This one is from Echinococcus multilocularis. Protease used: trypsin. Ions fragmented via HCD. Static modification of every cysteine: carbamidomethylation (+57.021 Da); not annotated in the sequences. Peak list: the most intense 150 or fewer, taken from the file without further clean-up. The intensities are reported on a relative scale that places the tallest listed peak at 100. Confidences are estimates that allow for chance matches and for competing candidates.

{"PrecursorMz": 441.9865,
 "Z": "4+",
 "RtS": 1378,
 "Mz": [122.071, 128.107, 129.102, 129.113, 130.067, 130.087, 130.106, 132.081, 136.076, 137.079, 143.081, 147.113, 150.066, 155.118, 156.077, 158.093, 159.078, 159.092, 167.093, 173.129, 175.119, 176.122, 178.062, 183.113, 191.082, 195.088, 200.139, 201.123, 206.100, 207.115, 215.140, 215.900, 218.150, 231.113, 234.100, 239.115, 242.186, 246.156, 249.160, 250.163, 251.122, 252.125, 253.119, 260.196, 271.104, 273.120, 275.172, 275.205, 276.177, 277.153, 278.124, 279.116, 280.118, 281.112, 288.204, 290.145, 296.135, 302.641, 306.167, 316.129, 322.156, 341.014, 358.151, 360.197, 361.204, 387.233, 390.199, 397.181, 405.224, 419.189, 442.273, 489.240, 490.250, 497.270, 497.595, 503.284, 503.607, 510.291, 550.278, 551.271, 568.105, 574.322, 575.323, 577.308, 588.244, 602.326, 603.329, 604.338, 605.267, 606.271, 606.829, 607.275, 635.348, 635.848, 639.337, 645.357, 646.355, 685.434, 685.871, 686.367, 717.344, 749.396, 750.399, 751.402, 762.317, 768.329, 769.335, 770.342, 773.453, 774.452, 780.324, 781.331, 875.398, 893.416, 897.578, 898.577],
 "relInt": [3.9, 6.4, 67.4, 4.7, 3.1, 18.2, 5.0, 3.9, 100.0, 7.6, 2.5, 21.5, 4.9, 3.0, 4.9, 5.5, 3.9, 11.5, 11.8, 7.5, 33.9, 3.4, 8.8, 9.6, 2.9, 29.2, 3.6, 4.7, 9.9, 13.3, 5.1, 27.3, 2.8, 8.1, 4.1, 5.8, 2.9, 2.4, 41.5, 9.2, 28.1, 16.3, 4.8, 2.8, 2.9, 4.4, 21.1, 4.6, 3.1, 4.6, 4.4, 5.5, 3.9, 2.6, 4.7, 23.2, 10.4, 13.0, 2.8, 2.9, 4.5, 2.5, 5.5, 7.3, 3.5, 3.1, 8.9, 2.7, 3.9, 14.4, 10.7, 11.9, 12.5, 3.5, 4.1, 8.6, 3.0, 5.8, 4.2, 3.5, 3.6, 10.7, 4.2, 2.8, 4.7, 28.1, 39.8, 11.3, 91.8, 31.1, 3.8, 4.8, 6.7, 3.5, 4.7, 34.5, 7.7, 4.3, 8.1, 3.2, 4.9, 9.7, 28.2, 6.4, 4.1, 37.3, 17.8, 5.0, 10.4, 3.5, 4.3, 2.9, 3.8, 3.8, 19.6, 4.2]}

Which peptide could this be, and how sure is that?
VTGHTGPDNLKAALDGAK
Confidence: firm, 99%

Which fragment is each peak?
- 129.102: y(1)-H2O
- 130.087: y(1)-NH3
- 147.113: y(1)
- 173.129: a(2)
- 183.113: b(2)-H2O
- 200.139: y(2)-H2O
- 201.123: b(2)
- 218.150: y(2)
- 275.172: y(3)
- 276.177: y(3) 13C
- 387.233: y(8)++
- 390.199: y(4)
- 497.595: b(15)+++
- 503.284: y(5)
- 574.322: y(6)
- 575.323: y(6) 13C
- 606.829: y(12)++
- 635.348: y(13)++
- 635.848: y(13)++ 13C
- 645.357: y(7)
- 646.355: y(7) 13C
- 685.871: y(14)++
- 686.367: y(14)++ 13C
- 773.453: y(8)
- 774.452: y(8) 13C

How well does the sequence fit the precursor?
Since the calculated m/z is 441.9864, the error works out to +0.2 ppm.

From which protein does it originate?
Malate dehydrogenase (EmuJ_001185100, A0A068Y1E9), residues 78 to 95; number of other genes with the same peptide: 1.

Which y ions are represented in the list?
y1, y2, y3, y4, y5, y6, y7, y8, y12, y13 and y14.